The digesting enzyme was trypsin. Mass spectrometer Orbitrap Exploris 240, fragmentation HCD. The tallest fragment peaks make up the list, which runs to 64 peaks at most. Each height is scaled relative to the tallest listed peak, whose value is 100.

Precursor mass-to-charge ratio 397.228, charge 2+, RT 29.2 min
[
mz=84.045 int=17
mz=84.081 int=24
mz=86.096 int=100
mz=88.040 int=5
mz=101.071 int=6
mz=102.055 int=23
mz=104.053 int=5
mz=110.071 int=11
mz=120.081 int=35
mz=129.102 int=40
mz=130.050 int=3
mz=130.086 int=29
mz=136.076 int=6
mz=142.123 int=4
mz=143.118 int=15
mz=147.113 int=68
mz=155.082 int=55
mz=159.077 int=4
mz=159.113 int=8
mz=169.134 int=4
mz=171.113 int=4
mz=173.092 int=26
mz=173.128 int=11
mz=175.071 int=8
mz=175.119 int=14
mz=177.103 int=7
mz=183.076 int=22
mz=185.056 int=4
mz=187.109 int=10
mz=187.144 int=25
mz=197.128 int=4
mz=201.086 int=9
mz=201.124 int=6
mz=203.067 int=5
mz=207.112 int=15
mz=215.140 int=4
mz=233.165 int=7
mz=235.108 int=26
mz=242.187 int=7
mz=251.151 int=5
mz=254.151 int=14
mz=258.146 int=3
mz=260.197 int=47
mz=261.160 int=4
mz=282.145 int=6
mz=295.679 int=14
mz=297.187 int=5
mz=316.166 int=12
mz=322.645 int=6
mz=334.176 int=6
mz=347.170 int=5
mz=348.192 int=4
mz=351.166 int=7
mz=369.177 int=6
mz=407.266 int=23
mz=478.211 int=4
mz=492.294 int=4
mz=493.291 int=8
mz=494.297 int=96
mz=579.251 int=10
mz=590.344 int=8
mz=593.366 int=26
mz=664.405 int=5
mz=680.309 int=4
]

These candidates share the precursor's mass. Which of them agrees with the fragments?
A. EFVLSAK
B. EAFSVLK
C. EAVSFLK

Answer: C
Compare the matched b and y ions: 2 for A, 6 for B and 8 for C.

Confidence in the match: very strong, 99%
Fragment ions: imm(L/I) (86.096); y4 (494.297); y1 (147.113); y2 (260.197); y1-H2O (129.102); imm(F) (120.081); y1-NH3 (130.086); y5 (593.366); a2 (173.092); int(SF) (235.108); imm(K-NH3) (84.081); a1 (102.055); y3 (407.266); b2-H2O (183.076); imm(E-H2O) (84.045); int(AV-CO) (143.118); int(SF-CO) (207.112); int(VSF-H2O) (316.166); int(VS) (187.109); b2 (201.086); int(VS-CO) (159.113); int(FL-CO) (233.165); y2-H2O (242.187); b3-H2O (282.145); int(VSF) (334.176); b4-H2O (369.177); y5^2 (297.187); y6 (664.405); int(AV) (171.113); int(FL) (261.160); int(SFL) (348.192); int(AVS) (258.146)